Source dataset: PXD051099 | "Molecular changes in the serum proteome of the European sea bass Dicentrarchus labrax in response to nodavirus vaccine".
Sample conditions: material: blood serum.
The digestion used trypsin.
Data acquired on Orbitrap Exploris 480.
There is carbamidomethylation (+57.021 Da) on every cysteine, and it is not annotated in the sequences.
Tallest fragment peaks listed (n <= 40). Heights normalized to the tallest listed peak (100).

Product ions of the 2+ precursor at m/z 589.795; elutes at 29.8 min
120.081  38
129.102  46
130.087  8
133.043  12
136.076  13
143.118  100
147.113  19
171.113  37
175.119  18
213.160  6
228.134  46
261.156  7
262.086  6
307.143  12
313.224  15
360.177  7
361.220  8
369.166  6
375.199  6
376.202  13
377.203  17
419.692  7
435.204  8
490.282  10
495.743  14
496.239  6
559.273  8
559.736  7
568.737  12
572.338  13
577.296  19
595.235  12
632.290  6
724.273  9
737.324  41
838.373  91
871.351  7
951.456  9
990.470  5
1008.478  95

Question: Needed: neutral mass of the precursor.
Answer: Take the m/z, subtract 1.00728, multiply what remains by 2, and you get 1177.575 Da.

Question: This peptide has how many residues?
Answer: It contains 11 residues.

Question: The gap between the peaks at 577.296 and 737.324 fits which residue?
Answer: The observed gap, 160.028, agrees with the residue mass of cysteine (C) with carbamidomethylation, 160.031.

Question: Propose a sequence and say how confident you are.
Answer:
1. AVGLTCSESVR (99%)

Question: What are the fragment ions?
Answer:
133.043 → Imm-C(cam)
143.118 → a2
171.113 → b2
175.119 → y1
228.134 → b3
262.086 → int TC
361.220 → y3
369.166 → y6++
419.692 → y7++
577.296 → y5
737.324 → y6
838.373 → y7
951.456 → y8
990.470 → y9-H2O
1008.478 → y9

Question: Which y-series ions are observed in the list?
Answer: y1, y3, y5, y6, y7, y8 and y9.

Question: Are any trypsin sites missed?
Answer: There are none.